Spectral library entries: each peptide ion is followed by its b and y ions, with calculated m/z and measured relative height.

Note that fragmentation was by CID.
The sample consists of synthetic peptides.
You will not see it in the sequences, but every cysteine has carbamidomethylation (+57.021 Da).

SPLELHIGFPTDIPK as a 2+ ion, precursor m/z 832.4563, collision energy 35
244.166  7 y2
298.176  1 b3
357.250  20 y3
409.226  2 y7^2
424.237  1 b8^2
427.219  10 b4
472.277  2 y4
494.279  1 y9^2
540.303  10 b5
546.298  1 b10^2
562.809  7 y10^2
573.324  1 y5
619.351  4 y11^2
654.335  8 b12^2
670.377  36 y6
677.362  26 b6
683.872  11 y12^2
710.877  4 b13^2
740.414  15 y13^2
759.404  1 b14^2
788.940  6 y14^2
790.446  79 b7
817.445  22 y7
847.467  13 b8
874.467  100 y8
987.551  45 y9
994.536  44 b9
1091.588  1 b10
1124.610  55 y10
1192.636  2 b11
1237.694  21 y11
1307.663  55 b12
1366.737  10 y12
1420.747  90 b13
1479.821  5 y13

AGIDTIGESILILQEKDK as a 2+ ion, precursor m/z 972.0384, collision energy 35
357.177  7 b4
390.235  6 y3
458.225  9 b5
519.277  16 y4
550.340  1 y9^2
571.309  7 b6
628.330  3 b7
647.336  19 y5
658.377  1 y11^2
686.888  4 y12^2
743.430  11 y13^2
757.373  7 b8
760.420  81 y6
793.954  52 y14^2
841.472  4 b16^2
844.405  7 b9
851.467  28 y15^2
873.504  39 y7
898.986  4 b17^2
908.009  7 y16^2
957.489  7 b10
986.588  42 y8
1070.573  14 b11
1099.672  21 y9
1183.657  14 b12
1186.704  47 y10
1296.741  6 b13
1315.747  17 y11
1372.768  100 y12
1424.800  3 b14
1485.852  16 y13
1553.842  4 b15
1586.900  5 y14
1681.937  2 b16
1701.927  2 y15
1796.964  4 b17
1815.011  2 y16

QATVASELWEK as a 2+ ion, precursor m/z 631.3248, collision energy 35
200.103  1 b2
276.155  1 y2
301.151  1 b3
352.684  1 y5^2
396.200  1 y6^2
400.219  34 b4
431.719  4 y7^2
462.235  1 y3
471.256  1 b5
567.295  1 y10^2
575.319  1 y4
704.361  1 y5
800.415  1 b8
862.430  100 y7
986.494  1 b9
1062.547  1 y9
1115.537  3 b10
1133.584  1 y10

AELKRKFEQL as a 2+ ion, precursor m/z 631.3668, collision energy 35
201.087  5 b2
260.160  3 y2
314.171  3 b3
389.203  2 y3
437.269  2 b7^2
442.266  2 b4
474.785  13 y7^2
501.790  16 b8^2
531.327  100 y8^2
536.271  3 y4
565.819  79 b9^2
598.367  19 b5
664.366  9 y5
726.462  13 b6
820.468  14 y6
873.531  12 b7
948.562  7 y7
1002.573  25 b8
1061.647  4 y8
1130.632  1 b9

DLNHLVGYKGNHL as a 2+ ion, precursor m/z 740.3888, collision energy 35
229.118  1 b2
269.161  5 y2
343.161  1 b3
366.195  2 y6^2
375.201  1 b7^2
383.204  2 y3
440.225  9 y4
444.240  1 y8^2
456.732  1 b8^2
480.220  25 b4
549.291  3 b10^2
568.320  15 y5
569.312  24 y10^2
593.304  53 b5
606.312  2 b11^2
626.333  22 y11^2
674.841  100 b12^2
682.875  44 y12^2
692.373  58 b6
731.383  49 y6
749.394  5 b7
788.405  67 y7
887.473  71 y8
912.457  15 b8
1000.557  31 y9
1040.552  11 b9
1097.574  2 b10
1137.616  6 y10
1211.617  10 b11
1251.659  1 y11
1348.676  1 b12

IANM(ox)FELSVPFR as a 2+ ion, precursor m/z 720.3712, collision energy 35
299.171  1 b3
322.187  1 y2
359.716  1 y6^2
419.240  100 y3
424.237  1 y7^2
446.207  3 b4
497.771  1 y8^2
518.309  22 y4
571.289  1 y9^2
593.275  4 b5
605.341  25 y5
718.425  1 y6
722.318  2 b6
835.402  9 b7
847.467  15 y7
922.434  5 b8
994.536  15 y8
1021.502  22 b9
1118.555  1 b10
1141.571  3 y9
1255.614  2 y10
1265.623  1 b11
1326.651  1 y11

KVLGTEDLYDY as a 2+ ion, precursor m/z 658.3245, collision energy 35
228.171  4 b2
250.166  1 b5^2
297.108  51 y2
314.687  1 b6^2
341.255  11 b3
372.200  1 b7^2
398.276  3 b4
428.742  1 b8^2
460.171  22 y3
499.324  17 b5
510.274  4 b9^2
567.787  62 b10^2
573.255  4 y4
628.366  13 b6
688.282  5 y5
743.393  8 b7
817.325  11 y6
856.477  54 b8
918.373  3 y7
975.394  16 y8
1019.541  100 b9
1088.478  13 y9
1134.568  59 b10
1187.547  1 y10